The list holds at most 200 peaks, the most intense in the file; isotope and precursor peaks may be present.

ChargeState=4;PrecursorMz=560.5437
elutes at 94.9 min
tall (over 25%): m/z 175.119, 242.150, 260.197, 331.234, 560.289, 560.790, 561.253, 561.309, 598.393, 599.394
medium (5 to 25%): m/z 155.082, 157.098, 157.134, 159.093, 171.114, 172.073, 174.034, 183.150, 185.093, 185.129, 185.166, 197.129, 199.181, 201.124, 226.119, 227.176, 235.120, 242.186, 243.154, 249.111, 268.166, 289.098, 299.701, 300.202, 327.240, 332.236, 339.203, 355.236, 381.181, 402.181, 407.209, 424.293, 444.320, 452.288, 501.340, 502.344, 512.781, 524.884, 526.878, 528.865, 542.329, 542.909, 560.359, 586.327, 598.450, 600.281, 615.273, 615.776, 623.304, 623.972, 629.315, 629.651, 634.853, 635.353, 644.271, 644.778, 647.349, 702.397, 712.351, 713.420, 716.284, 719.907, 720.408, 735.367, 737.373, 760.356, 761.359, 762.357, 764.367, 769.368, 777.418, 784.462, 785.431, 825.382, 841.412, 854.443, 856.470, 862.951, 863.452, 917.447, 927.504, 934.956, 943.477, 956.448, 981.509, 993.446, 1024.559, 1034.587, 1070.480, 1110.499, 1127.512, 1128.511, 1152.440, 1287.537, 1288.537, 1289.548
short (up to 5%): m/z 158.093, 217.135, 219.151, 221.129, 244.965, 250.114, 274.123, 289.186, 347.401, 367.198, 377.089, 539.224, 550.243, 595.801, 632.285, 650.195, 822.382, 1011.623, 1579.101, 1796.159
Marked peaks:
260.197,y2 +LK
331.234,y3 +A
444.320,y4 +L
501.340,y5 +G
598.393,y6 +P
299.701,y6^2
737.373,y7 +D[Cation:Al]
1034.587,y10 +LIA
586.327,y11^2 +H
634.853,y12^2 +P
719.907,y14^2 +GL
777.418,y15^2 +D
862.951,y17^2 +GN
242.150,b3 +AGL
355.236,b4 +L
242.186,y2-18
854.443,y17-17^2
327.240,a4
268.166,GLP internal
339.203,PGLA internal
452.288,PGLAL internal
243.154,b3+i
300.202,y6^2+i
332.236,y3+i
502.344,y5+i
599.394,y6+i
635.353,y12^2+i
720.408,y14^2+i
863.452,y17^2+i
Best match: AGLLC[Carbamidomethyl]GNDGLPHLIADPGLALK + an aluminium ion in place of three protons (+23.958 Da) (site open)
ID confidence: 90%

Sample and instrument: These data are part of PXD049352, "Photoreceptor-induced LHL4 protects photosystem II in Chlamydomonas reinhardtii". Organism: Chlamydomonas reinhardtii. Protease for the digest: trypsin. The peptides were measured on Orbitrap Exploris 480.